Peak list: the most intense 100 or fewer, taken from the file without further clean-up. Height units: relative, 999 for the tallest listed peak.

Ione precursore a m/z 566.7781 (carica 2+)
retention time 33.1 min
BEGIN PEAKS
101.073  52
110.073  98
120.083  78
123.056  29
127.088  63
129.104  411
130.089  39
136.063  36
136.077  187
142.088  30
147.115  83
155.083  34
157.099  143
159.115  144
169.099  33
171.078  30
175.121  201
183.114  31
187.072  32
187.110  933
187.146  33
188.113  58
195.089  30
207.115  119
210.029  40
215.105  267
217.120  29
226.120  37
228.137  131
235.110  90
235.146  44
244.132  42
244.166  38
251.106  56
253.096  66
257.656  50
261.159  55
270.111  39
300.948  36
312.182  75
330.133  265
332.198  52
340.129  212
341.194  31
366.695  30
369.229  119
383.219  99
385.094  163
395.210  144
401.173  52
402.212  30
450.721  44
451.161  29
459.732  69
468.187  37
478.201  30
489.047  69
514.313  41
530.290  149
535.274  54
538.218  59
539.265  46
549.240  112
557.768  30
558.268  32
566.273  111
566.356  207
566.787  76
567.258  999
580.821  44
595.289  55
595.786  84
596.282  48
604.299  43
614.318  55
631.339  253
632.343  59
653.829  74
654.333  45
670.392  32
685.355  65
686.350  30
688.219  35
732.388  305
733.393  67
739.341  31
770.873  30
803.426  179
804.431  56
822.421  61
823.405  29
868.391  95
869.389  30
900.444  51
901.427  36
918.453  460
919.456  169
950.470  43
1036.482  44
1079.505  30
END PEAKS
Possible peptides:
  DVDATTFAHR [0.99]
Calculated mass: 1131.5309 Da; Mass error: +9.5 ppm; Backbone bonds with an ion: 8 of 9; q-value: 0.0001; Precursor neutral mass: 1131.542 Da; Order not fixed by the main ion series: D1-V2
Peak identities:
H immonium 110.073
F immonium 120.083
y1 175.121
internal-DA 187.072
a2 187.110
a2 13C 188.113
b2 215.105
y2 312.182
b3 330.133
y6++ 366.695
y3 383.219
b4 401.173
y7++ 402.212
y8-H2O++ 450.721
y8++ 459.732
y4 530.290
precursor-H2O++ 557.768
precursor-NH3++ 558.268
y5-NH3 614.318
y5 631.339
y5 13C 632.343
y6 732.388
y6 13C 733.393
y7 803.426
y7 13C 804.431
y8-H2O 900.444
y8-NH3 901.427
y8 918.453
y8 13C 919.456

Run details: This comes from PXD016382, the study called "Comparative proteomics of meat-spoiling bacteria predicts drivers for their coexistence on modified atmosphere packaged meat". Conditions of this sample: material: bacterial cells; medium: meat simulation medium; time: exponential growth phase. The protease used was trypsin. Note that the data were acquired on Q Exactive HF-X with HCD fragmentation.